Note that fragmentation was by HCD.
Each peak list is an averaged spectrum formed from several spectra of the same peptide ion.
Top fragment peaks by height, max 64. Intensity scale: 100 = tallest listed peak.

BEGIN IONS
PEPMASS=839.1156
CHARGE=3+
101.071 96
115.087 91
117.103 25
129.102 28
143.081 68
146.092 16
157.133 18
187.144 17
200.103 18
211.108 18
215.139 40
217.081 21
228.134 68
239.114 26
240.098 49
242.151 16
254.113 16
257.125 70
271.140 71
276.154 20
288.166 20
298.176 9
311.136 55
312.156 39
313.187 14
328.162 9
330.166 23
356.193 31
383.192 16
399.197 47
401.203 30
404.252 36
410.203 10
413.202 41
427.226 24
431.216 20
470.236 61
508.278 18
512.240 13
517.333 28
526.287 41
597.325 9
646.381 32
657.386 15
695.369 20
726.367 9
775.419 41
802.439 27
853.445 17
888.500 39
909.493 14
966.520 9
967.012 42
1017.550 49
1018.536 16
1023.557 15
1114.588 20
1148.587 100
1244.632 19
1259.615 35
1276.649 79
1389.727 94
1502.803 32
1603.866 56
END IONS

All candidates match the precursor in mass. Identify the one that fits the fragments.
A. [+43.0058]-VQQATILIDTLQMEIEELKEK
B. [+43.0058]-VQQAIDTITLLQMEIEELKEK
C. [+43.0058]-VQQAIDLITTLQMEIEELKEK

Selected: B, [+43.0058]-VQQAIDTITLLQMEIEELKEK.

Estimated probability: 99%
Assigned peaks:
- 101.071: Q immonium
- 115.087: a1+
- 129.102: y1-H2O+
- 143.081: b1+
- 187.144: int TI-CO
- 200.103: int QA
- 215.139: int TI
- 217.081: int DT
- 242.151: int LQ
- 254.113: b2-NH3+
- 257.125: int QQ
- 271.140: b2+
- 276.154: y2+
- 312.156: int IDT-H2O
- 313.187: int QAI
- 328.162: int QQA
- 330.166: int IDT
- 399.197: b3+
- 401.203: int AIDT
- 404.252: y3+
- 431.216: int DTIT
- 470.236: b4+
- 517.333: y4+
- 646.381: y5+
- 695.369: y11++
- 775.419: y6+
- 802.439: y13++
- 888.500: y7+
- 909.493: y15++
- 967.012: y16++
- 1017.550: y8+
- 1023.557: y17++
- 1114.588: y19-NH3++
- 1148.587: y9+
- 1259.615: y10-NH3+
- 1276.649: y10+
- 1389.727: y11+
- 1502.803: y12+
- 1603.866: y13+